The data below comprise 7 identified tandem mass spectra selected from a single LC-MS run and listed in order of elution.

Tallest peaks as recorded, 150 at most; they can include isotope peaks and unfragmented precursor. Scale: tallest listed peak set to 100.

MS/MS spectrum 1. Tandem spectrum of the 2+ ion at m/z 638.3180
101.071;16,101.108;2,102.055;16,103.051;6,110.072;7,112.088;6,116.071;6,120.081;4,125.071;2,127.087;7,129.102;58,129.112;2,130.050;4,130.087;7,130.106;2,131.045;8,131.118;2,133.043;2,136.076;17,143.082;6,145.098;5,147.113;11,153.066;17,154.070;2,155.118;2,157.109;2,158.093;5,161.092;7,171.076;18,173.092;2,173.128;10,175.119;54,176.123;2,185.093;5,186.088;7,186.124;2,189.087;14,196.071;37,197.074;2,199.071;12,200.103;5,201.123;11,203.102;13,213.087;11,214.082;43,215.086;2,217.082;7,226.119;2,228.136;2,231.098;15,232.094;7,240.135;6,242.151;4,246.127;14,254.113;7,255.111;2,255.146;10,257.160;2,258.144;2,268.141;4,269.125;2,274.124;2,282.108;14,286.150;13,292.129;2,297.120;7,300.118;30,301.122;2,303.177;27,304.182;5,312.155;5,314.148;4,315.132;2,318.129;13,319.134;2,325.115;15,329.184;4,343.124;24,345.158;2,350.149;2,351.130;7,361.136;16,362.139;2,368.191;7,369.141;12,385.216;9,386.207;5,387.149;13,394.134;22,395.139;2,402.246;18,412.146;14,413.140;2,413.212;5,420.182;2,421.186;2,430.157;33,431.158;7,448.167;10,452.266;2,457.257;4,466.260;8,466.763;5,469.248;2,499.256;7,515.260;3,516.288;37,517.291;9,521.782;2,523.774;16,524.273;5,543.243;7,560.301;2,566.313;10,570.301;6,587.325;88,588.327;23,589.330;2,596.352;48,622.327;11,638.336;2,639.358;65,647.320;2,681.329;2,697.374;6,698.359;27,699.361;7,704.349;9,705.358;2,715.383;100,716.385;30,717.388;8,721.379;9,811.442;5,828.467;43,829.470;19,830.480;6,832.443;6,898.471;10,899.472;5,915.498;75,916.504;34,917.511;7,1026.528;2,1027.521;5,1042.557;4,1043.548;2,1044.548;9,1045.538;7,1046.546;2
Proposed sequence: [+43.0058]-STESLQANVQR
Confidence: confident
Runners-up: n/a
Labelled peaks: 101.071 (Imm-Q), 102.055 (Imm-E), 103.051 (a1), 112.088 (Imm-R-NH3), 129.112 (Imm-R), 131.045 (b1), 157.109 (y1-H2O), 158.093 (y1-NH3), 173.128 (int(SL-CO)), 175.119 (y1), 176.123 (y1 13C), 186.088 (int(AN)), 189.087 (int(ES-CO)), 199.071 (int(ES-H2O)), 200.103 (int(QA)), 201.123 (int(SL)), 203.102 (int(TE-CO)), 213.087 (int(TE-H2O)), 214.082 (b2-H2O), 215.086 (b2-H2O 13C), 217.082 (int(ES)), 228.136 (int(VQ)), 231.098 (int(TE)), 232.094 (b2), 242.151 (int(LQ)), 286.150 (y2-NH3), 300.118 (int(TES-H2O)), 301.122 (int(TES-H2O) 13C), 303.177 (y2), 304.182 (y2 13C), 314.148 (int(QAN)), 318.129 (int(TES)), 319.134 (int(TES) 13C), 329.184 (int(SLQ)), 343.124 (b3-H2O), 361.136 (b3), 362.139 (b3 13C), 385.216 (y3-NH3), 402.246 (y3), 413.212 (int(QANV)), 430.157 (b4-H2O), 431.158 (b4-H2O 13C), 448.167 (b4), 516.288 (y4), 517.291 (y4 13C), 543.243 (b5-H2O), 570.301 (y5-NH3), 587.325 (y5), 588.327 (y5 13C), 589.330 (y5 13C2), 698.359 (y6-NH3), 699.361 (y6-NH3 13C), 715.383 (y6), 716.385 (y6 13C), 717.388 (y6 13C2), 811.442 (y7-NH3), 828.467 (y7), 829.470 (y7 13C), 830.480 (y7 13C2), 898.471 (y8-NH3), 899.472 (y8-NH3 13C), 915.498 (y8), 916.504 (y8 13C), 917.511 (y8 13C2), 1026.528 (y9-H2O), 1027.521 (y9-NH3), 1044.548 (y9)

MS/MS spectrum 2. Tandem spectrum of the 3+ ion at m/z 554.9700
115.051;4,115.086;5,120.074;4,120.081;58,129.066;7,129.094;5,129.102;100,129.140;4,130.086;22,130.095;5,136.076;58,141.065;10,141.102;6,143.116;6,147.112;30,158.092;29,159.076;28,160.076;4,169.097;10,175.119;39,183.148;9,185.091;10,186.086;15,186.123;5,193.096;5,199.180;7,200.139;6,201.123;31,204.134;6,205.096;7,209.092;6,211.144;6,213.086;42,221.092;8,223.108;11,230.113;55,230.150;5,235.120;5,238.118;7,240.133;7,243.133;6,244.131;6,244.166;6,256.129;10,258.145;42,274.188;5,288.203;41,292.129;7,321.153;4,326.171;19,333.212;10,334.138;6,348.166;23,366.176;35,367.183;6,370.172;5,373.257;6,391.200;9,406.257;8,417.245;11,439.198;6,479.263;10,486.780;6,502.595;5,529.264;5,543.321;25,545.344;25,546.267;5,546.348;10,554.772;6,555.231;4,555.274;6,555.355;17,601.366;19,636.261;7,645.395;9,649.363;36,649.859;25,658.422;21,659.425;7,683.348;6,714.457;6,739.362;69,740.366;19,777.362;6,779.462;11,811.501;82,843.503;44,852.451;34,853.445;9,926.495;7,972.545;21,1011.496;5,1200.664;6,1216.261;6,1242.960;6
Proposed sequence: DLHPDLEGQLKELR
Confidence: probable
Runners-up: n/a
Labelled peaks: 158.092 (y1-NH3), 175.119 (y1), 201.123 (a2), 288.203 (y2), 326.171 (int(PDL)), 348.166 (b3-H2O), 366.176 (b3), 367.183 (b3 13C), 417.245 (y3), 439.198 (b8(2+)), 486.780 (y8(2+)), 543.321 (y9(2+)), 545.344 (y4), 546.348 (y4 13C), 649.363 (y11(2+)), 649.859 (y11(2+) 13C), 658.422 (y5), 659.425 (y5 13C), 843.503 (y7), 972.545 (y8), 1200.664 (y10)

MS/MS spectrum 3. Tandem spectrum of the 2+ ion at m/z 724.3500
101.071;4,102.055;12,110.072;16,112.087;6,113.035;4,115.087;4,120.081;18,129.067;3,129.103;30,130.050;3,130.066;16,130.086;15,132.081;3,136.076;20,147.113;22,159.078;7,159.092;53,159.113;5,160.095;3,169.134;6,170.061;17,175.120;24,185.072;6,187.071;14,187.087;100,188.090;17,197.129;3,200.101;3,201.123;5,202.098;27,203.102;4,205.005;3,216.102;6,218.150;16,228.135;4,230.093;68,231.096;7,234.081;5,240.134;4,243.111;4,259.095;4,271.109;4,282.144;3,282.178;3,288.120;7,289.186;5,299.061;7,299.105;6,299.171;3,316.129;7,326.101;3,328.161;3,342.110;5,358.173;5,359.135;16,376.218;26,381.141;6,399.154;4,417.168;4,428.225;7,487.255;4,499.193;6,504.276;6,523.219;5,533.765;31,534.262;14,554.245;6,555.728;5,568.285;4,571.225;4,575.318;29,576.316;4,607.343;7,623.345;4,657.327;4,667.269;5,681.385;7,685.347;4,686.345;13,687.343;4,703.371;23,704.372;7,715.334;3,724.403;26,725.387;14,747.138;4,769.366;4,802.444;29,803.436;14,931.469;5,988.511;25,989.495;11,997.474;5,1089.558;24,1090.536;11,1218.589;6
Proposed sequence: [+43.0058]-WETGEVQAQSAAK
Confidence: probable
Runners-up: n/a
Labelled peaks: 101.071 (Imm-Q), 102.055 (Imm-E), 129.103 (y1-H2O), 130.086 (y1-NH3), 147.113 (y1), 159.078 (int(TG)), 159.092 (Imm-W), 160.095 (Imm-W 13C), 187.071 (int(GE)), 200.101 (int(QA)), 201.123 (y2-NH3), 202.098 (a1), 203.102 (int(ET-CO)), 218.150 (y2), 228.135 (int(VQ)), 230.093 (b1), 231.096 (int(ET)), 288.120 (int(ETG)), 289.186 (y3), 299.171 (int(VQA)), 328.161 (int(QAQ)), 358.173 (int(AQSA)), 359.135 (b2), 376.218 (y4), 487.255 (y5-NH3), 499.193 (b4-H2O), 504.276 (y5), 575.318 (y6), 576.316 (y6 13C), 686.345 (y7-NH3), 687.343 (y7-NH3 13C), 703.371 (y7), 704.372 (y7 13C), 715.334 (prec-H2O(2+)), 802.444 (y8), 931.469 (y9), 988.511 (y10), 1089.558 (y11), 1218.589 (y12)

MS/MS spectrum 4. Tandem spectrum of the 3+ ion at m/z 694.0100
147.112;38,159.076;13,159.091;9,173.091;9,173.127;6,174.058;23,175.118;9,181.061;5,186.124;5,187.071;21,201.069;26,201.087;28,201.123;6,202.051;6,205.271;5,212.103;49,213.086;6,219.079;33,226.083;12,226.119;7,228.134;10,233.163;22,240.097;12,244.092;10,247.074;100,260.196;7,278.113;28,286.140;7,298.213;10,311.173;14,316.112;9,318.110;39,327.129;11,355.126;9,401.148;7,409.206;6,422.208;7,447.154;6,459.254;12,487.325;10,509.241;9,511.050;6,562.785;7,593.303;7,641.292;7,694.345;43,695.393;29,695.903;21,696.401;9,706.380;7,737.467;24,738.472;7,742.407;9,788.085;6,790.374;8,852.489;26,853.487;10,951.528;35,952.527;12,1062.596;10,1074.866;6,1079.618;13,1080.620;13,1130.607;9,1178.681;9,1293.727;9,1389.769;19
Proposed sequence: MDAEQDPNVQVDHLNLLK via the M+1 peak
Confidence: probable
Runners-up: n/a
Labelled peaks: 147.112 (y1), 219.079 (a2), 247.074 (b2), 260.196 (y2), 311.173 (int(PNV)), 316.112 (int(DAE)), 318.110 (b3), 327.129 (int(DPN)), 447.154 (b4), 487.325 (y4), 737.467 (y6), 738.472 (y6 13C), 852.489 (y7), 853.487 (y7 13C), 1062.596 (y9-NH3), 1079.618 (y9), 1080.620 (y9 13C), 1178.681 (y10), 1389.769 (y12)

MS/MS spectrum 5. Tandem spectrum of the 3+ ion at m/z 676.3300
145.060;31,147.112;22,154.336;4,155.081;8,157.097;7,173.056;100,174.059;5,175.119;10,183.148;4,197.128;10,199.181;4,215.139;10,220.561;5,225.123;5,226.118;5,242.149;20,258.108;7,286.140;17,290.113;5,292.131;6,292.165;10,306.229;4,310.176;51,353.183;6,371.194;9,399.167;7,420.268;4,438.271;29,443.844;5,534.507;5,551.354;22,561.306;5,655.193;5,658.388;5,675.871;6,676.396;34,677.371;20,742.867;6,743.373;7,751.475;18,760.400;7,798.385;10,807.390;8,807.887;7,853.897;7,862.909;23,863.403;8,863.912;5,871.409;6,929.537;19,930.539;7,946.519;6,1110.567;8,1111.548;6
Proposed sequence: [+43.0058]-ELQEMDKDDESLIKYK
Confidence: probable
Runners-up: n/a
Labelled peaks: 145.060 (a1), 147.112 (y1), 173.056 (b1), 174.059 (b1 13C), 242.149 (int(LQ)), 258.108 (int(QE)), 286.140 (b2), 292.165 (y2-H2O), 310.176 (y2), 353.183 (int(LQE-H2O)), 371.194 (int(LQE)), 438.271 (y3), 551.354 (y4), 742.867 (y12(2+)), 743.373 (y12(2+) 13C), 751.475 (y6), 798.385 (y13-H2O(2+)), 807.390 (y13(2+)), 807.887 (y13(2+) 13C), 862.909 (y14-NH3(2+)), 863.403 (y14-NH3(2+) 13C), 863.912 (y14-NH3(2+) 13C2), 1110.567 (y9)

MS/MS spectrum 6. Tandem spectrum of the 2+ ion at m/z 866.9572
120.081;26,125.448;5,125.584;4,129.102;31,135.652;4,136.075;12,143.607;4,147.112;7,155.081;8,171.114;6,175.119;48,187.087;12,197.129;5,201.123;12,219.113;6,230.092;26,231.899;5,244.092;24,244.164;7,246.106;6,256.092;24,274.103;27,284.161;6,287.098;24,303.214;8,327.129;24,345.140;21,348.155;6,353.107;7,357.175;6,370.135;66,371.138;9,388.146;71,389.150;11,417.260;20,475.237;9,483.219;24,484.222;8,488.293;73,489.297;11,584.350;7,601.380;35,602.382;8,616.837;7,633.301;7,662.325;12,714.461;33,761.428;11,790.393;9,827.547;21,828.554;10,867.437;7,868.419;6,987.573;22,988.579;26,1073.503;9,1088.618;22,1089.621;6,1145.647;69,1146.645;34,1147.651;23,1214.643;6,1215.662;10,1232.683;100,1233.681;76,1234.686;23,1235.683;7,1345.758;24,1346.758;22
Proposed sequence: [+43.0058]-AGDTLSGTC[+57.0215]LLIANKR
Confidence: confident
Runners-up: n/a
Labelled peaks: 175.119 (y1), 201.123 (int(LS)), 246.106 (int(SGT)), 256.092 (int(GDT-H2O)), 274.103 (int(GDT)), 287.098 (b3), 303.214 (y2), 370.135 (b4-H2O), 371.138 (b4-H2O 13C), 388.146 (b4), 389.150 (b4 13C), 417.260 (y3), 483.219 (b5-H2O), 484.222 (b5-H2O 13C), 488.293 (y4), 489.297 (y4 13C), 584.350 (y5-NH3), 601.380 (y5), 602.382 (y5 13C), 616.837 (y11(2+)), 714.461 (y6), 827.547 (y7), 828.554 (y7 13C), 987.573 (y8), 988.579 (y8 13C), 1088.618 (y9), 1089.621 (y9 13C), 1145.647 (y10), 1146.645 (y10 13C), 1147.651 (y10 13C2), 1215.662 (y11-NH3), 1232.683 (y11), 1233.681 (y11 13C), 1234.686 (y11 13C2), 1235.683 (y11 13C3), 1345.758 (y12), 1346.758 (y12 13C)

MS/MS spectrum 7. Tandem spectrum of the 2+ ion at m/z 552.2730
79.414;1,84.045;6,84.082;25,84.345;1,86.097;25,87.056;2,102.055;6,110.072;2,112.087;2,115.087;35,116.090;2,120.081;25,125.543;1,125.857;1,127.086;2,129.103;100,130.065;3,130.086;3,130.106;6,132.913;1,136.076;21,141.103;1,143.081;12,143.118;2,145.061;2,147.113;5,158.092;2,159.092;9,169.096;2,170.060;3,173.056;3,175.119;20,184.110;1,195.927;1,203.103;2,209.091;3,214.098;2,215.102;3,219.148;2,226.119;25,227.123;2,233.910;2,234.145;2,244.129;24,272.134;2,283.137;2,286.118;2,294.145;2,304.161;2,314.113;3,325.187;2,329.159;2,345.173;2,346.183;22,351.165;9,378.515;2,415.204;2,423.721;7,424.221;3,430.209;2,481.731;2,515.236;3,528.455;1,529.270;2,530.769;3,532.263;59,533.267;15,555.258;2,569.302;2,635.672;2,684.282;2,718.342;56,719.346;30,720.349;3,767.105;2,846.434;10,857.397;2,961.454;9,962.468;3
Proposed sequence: [+43.0058]-VDKWWGNR
Confidence: confident
Runners-up: n/a
Labelled peaks: 84.082 (Imm-K-NH3), 87.056 (Imm-N), 112.087 (Imm-R-NH3), 115.087 (a1), 116.090 (a1 13C), 143.081 (b1), 158.092 (y1-NH3), 159.092 (Imm-W), 175.119 (y1), 244.129 (int(DK)), 272.134 (y2-NH3), 329.159 (y3-NH3), 346.183 (y3), 351.165 (y5-NH3(2+)), 423.721 (y6(2+)), 424.221 (y6(2+) 13C), 430.209 (int(DKW)), 515.236 (y4-NH3), 532.263 (y4), 533.267 (y4 13C), 555.258 (b4-NH3), 718.342 (y5), 719.346 (y5 13C), 720.349 (y5 13C2), 846.434 (y6)

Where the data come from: Source organism: Homo sapiens. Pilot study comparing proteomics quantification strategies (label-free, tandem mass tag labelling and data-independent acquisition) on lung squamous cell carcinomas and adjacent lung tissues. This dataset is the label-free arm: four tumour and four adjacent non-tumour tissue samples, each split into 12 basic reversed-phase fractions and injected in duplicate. Recorded for this sample: material: lung tissue; clinical group: lung squamous cell carcinoma tumor; method: label-free LC-MS/MS, Q Exactive, basic reversed-phase fractionation; fraction: bRPLC fraction 01. enzyme=trypsin. Which fragmentation method? HCD.